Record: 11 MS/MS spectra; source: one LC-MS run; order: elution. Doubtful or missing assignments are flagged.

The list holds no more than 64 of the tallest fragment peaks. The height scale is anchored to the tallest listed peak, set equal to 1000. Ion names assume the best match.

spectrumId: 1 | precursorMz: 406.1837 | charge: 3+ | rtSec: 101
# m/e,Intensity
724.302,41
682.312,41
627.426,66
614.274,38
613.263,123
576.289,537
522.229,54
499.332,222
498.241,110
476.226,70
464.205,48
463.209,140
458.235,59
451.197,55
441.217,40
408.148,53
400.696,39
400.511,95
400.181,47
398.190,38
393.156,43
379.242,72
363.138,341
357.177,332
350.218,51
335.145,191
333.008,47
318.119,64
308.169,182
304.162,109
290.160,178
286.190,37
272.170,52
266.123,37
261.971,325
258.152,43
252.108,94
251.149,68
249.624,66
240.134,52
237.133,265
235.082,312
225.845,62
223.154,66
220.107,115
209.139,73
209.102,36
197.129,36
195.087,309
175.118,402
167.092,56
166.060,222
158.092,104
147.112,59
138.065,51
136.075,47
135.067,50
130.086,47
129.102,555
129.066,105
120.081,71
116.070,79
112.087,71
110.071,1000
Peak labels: imm. H = 110.071, imm. R-NH3 = 112.087, y1-NH3 = 158.092, y1 = 175.118, b2-NH3 = 235.082, y4(2+) = 249.624, b2 = 252.108, y2 = 304.162, a3 = 335.145, LQD internal = 357.177, b3 = 363.138, precursor-H2O(3+) = 400.181, precursor-NH3(3+) = 400.511, y3 = 441.217, b4 = 476.226, y4 = 498.241, y5 = 613.263, y6-NH3 = 724.302
Interpretation: HNQ(-17.03)LQDGHER (0.50); or HN(-17.03)QLQDGHER (0.25); or none of these (0.25)

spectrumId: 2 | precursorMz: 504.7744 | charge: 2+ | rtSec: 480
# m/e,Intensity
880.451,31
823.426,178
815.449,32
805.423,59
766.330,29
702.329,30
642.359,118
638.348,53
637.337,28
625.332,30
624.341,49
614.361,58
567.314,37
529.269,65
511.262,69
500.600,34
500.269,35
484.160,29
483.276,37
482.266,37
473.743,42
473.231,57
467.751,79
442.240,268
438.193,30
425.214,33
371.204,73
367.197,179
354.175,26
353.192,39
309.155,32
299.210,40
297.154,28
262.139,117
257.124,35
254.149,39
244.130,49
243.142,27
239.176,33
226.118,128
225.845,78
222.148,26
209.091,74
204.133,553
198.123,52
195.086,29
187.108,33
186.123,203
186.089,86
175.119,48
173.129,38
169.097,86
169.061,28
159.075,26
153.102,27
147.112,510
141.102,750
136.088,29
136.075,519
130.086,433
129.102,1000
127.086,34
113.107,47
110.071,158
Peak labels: y1-H2O = 129.102, y1-NH3 = 130.086, imm. Y = 136.075, y1 = 147.112, AS internal = 159.075, b1 = 186.123, y2-NH3 = 187.108, y2 = 204.133, b2-NH3 = 226.118, b2 = 243.142, GQA internal = 257.124, b3-H2O = 353.192, b3-NH3 = 354.175, y3 = 367.197, b3 = 371.204, b4-NH3 = 425.214, b4 = 442.240, b5-H2O = 511.262, b5 = 529.269, y5 = 567.314, a6 = 614.361, b6-H2O = 624.341, b6-NH3 = 625.332, y6 = 638.348, b6 = 642.359, b7 = 805.423, y8 = 823.426
Interpretation: (+57.02)-KGQASLYGK (0.45); or K(+57.02)GQASLYGK (0.30); or none of these (0.25)

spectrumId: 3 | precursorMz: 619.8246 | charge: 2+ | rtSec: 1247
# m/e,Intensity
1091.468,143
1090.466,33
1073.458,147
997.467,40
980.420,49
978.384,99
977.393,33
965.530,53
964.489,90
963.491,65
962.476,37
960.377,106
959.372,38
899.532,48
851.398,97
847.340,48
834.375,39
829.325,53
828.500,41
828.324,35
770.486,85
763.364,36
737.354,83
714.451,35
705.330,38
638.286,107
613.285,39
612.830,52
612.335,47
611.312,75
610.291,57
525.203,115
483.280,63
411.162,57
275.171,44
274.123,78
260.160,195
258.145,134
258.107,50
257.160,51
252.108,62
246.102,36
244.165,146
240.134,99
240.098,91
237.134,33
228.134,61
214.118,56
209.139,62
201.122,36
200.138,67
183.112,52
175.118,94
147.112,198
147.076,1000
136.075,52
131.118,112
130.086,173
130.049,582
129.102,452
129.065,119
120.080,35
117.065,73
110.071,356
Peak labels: imm. H = 110.071, a1 = 117.065, y1-H2O = 129.102, y1-NH3 = 130.086, y1 = 147.112, y2-H2O = 257.160, y2-NH3 = 258.145, y2 = 275.171, b3 = 411.162, y8(2+) = 483.280, b4 = 525.203, a5 = 610.291, precursor-NH3(2+) = 611.312, b5 = 638.286, y6 = 714.451, b6 = 737.354, y7 = 828.500, b7-NH3 = 834.375, b7 = 851.398, b8 = 964.489
Interpretation: (+57.02)-SEHNLVNIQK (0.45); or SE(+57.02)HNLVNIQK (0.25); or none of these (0.30)

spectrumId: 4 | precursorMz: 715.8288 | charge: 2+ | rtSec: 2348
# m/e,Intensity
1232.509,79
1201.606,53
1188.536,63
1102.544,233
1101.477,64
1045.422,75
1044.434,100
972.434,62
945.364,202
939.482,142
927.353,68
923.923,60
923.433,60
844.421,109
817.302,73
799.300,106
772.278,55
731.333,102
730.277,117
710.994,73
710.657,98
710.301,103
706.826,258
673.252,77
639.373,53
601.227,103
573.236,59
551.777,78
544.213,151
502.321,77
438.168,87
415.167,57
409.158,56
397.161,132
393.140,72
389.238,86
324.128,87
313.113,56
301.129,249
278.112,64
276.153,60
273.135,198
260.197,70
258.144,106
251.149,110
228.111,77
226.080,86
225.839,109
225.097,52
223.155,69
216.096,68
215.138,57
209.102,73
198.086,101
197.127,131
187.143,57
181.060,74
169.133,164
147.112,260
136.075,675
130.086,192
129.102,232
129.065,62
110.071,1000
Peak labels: y1-H2O = 129.102, y1-NH3 = 130.086, y1 = 147.112, b2-H2O = 225.097, b2-NH3 = 226.080, y2 = 260.197, b3-NH3 = 313.113, precursor-H2O(2+) = 706.826, y6 = 731.333, y7 = 844.421, y10 = 1188.536
Interpretation: QNSEQID(-18.01)MQDIK (0.20); or QNSEQIDMQD(-18.01)IK (0.20); or none of these (0.60)

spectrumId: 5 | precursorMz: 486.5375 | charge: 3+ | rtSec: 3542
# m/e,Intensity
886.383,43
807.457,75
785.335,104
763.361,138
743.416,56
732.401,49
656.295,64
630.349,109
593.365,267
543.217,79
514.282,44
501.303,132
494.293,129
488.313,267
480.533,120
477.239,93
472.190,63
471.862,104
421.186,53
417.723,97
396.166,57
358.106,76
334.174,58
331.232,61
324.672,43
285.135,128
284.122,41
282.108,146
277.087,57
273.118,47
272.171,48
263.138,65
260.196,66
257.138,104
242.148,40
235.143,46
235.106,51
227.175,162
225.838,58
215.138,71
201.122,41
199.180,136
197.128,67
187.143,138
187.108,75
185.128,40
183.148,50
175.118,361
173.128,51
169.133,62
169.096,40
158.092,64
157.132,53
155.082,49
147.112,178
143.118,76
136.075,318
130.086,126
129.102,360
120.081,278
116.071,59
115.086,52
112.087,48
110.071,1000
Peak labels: no ion series assigned
Interpretation: no reliable match

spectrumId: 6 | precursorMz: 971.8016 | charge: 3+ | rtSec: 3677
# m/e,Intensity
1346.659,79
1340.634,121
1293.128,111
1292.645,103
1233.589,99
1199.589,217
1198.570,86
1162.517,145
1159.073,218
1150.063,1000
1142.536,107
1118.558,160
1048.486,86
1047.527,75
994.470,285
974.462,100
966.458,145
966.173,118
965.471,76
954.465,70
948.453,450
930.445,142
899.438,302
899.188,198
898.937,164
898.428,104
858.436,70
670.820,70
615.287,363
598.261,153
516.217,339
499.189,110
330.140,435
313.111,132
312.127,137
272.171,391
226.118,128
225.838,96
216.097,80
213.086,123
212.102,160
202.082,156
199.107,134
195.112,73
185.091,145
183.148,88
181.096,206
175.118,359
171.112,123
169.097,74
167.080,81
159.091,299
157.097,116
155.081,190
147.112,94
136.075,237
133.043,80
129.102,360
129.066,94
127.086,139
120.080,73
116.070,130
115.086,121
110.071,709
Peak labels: imm. H = 110.071, imm. C(cam) = 133.043, imm. W = 159.091, AV internal = 171.112, y1 = 175.118, PT-H2O internal = 181.096, PT internal = 199.107, b2 = 202.082, PN internal = 212.102, SQ internal = 216.097, b3-H2O = 312.127, b3-NH3 = 313.111, b3 = 330.140, b4-NH3 = 499.189, b4 = 516.217, b5-NH3 = 598.261, b5 = 615.287, b16(2+) = 898.428, b16(2+)+i = 898.937, b16(2+)+2i = 899.438, y8-H2O = 930.445, y8 = 948.453, y18(2+) = 994.470, y9 = 1047.527, y10 = 1118.558, y21(2+) = 1150.063, y22(2+) = 1199.589, y11 = 1233.589, y23(2+) = 1292.645, y12 = 1346.659
Interpretation: NSQWVPTLPNS(-18.01)SHHLDAVPC(+57.02)STTINR (0.20); or NSQWVPTLPNSS(-18.01)HHLDAVPC(+57.02)STTINR (0.20); or none of these (0.60)

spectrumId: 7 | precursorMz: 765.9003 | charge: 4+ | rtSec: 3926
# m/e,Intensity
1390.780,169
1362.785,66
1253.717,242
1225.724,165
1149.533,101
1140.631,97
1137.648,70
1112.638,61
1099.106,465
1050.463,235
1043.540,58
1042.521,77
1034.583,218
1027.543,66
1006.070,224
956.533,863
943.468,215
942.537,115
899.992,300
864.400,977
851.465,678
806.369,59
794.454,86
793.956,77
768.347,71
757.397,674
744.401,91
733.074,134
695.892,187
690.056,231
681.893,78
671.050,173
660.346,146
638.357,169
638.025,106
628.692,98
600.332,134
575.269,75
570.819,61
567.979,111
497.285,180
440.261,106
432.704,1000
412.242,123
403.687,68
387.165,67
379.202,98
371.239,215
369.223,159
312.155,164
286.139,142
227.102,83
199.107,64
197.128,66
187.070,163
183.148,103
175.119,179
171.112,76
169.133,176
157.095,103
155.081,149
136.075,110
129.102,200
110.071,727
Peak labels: imm. H = 110.071, VG-CO internal = 129.102, imm. Y = 136.075, VG internal = 157.095, PV-CO internal = 169.133, LG internal = 171.112, y1 = 175.119, GE internal = 187.070, PV internal = 197.128, VGE internal = 286.139, PVD internal = 312.155, y3 = 371.239, y7(2+) = 432.704, b4 = 497.285, b16(3+) = 567.979, b11(2+) = 570.819, y10(2+) = 575.269, b17(3+) = 600.332, b18(3+) = 638.025, b18(3+)+i = 638.357, b19(3+) = 671.050, b20(3+) = 690.056, b13(2+) = 695.892, b21(3+) = 733.074, b15(2+) = 793.956, b15(2+)+i = 794.454, b16(2+) = 851.465, y7 = 864.400, b17(2+) = 899.992, b18(2+) = 956.533, b19(2+) = 1006.070, b10 = 1027.543, b20(2+) = 1034.583, y9 = 1050.463, b21(2+) = 1099.106, a11 = 1112.638, b11 = 1140.631, y10 = 1149.533, a12 = 1225.724, b12 = 1253.717, a13 = 1362.785, b13 = 1390.780
Interpretation: RKPDGTTTLGLLHPVDPIVGEP(+15.99)GYC(+57.02)PVR (0.40); or none of these (0.60)

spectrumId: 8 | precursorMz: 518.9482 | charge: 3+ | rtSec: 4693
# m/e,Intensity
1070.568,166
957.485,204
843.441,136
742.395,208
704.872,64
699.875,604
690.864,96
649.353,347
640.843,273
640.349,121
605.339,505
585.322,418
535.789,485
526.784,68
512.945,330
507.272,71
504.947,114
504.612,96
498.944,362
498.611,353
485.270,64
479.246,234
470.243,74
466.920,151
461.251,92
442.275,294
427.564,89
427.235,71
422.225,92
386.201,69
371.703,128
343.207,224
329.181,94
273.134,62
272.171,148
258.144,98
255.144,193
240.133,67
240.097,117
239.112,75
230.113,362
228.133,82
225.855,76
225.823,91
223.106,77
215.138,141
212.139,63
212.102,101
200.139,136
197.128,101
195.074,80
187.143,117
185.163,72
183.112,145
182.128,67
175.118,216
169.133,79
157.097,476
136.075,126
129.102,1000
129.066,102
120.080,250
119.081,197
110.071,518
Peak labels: imm. H = 110.071, a1 = 129.102, imm. Y = 136.075, b1 = 157.097, y1 = 175.118, QV-CO internal = 200.139, TQ-H2O internal = 212.102, QV internal = 228.133, TQ internal = 230.113, TH internal = 239.112, b2-H2O = 240.133, y2-NH3 = 255.144, b2 = 258.144, y2 = 272.171, TQV internal = 329.181, y3 = 343.207, y6(2+) = 371.703, b3 = 386.201, y7(2+) = 422.225, y4 = 442.275, y12(3+) = 466.920, y8-H2O(2+) = 470.243, y8(2+) = 479.246, b4 = 485.270, precursor-H2O(3+) = 512.945, y9-H2O(2+) = 526.784, y9(2+) = 535.789, y10(2+) = 585.322, y5 = 605.339, y11-H2O(2+) = 640.349, y11-NH3(2+) = 640.843, y11(2+) = 649.353, b12(2+) = 690.864, y12(2+) = 699.875, y6 = 742.395, y7 = 843.441, y8 = 957.485, y9 = 1070.568
Interpretation: (+43.01)-LTQVLNTHYVAPR (0.85); or none of these (0.15)
Mods: carbamylation on the N-terminus; Calculated mass: 1553.8314 Da; Mass error: -5.6 ppm; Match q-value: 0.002

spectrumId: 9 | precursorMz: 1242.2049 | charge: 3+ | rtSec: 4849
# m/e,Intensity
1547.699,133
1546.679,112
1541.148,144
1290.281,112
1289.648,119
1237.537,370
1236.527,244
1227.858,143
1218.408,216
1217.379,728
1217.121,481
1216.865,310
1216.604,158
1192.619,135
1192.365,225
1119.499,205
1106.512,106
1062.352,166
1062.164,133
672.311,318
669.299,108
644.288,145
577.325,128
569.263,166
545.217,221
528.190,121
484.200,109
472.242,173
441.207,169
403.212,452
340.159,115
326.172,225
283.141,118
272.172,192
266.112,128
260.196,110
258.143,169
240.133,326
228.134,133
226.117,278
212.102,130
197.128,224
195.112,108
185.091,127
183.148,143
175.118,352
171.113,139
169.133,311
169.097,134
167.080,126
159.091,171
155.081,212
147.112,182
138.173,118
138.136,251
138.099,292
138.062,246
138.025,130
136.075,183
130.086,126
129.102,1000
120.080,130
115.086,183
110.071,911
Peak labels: no ion series assigned
Interpretation: no reliable match

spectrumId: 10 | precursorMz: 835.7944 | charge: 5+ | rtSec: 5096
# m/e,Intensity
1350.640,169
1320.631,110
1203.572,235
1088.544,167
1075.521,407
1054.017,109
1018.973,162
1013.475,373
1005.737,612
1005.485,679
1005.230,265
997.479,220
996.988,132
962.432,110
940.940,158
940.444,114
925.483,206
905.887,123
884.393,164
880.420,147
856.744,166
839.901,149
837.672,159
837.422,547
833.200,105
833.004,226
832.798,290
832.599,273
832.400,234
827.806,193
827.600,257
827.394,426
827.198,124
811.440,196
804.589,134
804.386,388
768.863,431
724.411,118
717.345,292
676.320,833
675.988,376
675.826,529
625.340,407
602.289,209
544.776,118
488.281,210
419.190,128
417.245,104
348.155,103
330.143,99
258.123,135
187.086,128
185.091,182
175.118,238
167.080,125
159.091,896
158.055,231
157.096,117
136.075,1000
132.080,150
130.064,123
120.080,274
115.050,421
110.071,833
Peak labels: imm. H = 110.071, imm. F = 120.080, imm. Y = 136.075, PS-CO internal = 157.096, b1 = 158.055, imm. W = 159.091, PS-H2O internal = 167.080, y1 = 175.118, PS internal = 185.091, AW internal = 258.123, PSY-H2O internal = 330.143, PSY internal = 348.155, y3 = 417.245, PSYA internal = 419.190, y4 = 488.281, y9(2+) = 544.776, y10(2+) = 602.289, y5 = 625.340, y11(2+) = 675.826, y17(3+) = 675.988, y17(3+)+i = 676.320, b18(3+) = 717.345, y6 = 724.411, y12(2+) = 768.863, y13(2+) = 804.386, y7 = 811.440, y14(2+) = 839.901, b22(3+) = 856.744, b23(3+) = 880.420, b15(2+) = 905.887, y8 = 925.483, b16(2+) = 962.432, y17(2+) = 1013.475, b17(2+) = 1018.973, b18(2+) = 1075.521, y9 = 1088.544, y10 = 1203.572, y11 = 1350.640
Interpretation: (+43.01)-NPDLHEDNVTEQTHHIIIPSYAAWFDYNSVHAIER (0.85); or none of these (0.15)
Mods: carbamylation on the N-terminus; Calculated mass: 4173.9569 Da; Mass error: -5.1 ppm; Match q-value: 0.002; Protein: SWI/SNF complex subunit SMARCC2 (SMARCC2, Q8TAQ2)

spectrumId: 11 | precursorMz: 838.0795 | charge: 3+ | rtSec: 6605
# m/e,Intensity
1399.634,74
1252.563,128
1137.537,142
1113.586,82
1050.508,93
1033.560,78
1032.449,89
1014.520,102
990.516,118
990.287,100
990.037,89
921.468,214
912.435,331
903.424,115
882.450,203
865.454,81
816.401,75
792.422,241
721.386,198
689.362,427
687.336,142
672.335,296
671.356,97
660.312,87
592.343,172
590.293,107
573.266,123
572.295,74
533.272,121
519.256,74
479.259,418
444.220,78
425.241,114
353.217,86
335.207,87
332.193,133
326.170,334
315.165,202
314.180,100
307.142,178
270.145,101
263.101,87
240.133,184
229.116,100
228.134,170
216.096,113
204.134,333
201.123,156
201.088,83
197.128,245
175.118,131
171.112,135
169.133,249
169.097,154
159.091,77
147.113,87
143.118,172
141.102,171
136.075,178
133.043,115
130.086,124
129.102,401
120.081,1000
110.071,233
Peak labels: no ion series assigned
Interpretation: no confident match

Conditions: The sample was taken from Homo sapiens. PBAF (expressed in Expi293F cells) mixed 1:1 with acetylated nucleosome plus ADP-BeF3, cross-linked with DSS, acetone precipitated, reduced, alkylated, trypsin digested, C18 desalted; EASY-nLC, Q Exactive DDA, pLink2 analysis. The sample: strain: Expi293F; material: purified recombinant PBAF complex bound to acetylated nucleosome; treatment: DSS cross-linking with ADP-BeF3. The proteins had been digested by trypsin. Which instrument and fragmentation? Q Exactive and HCD.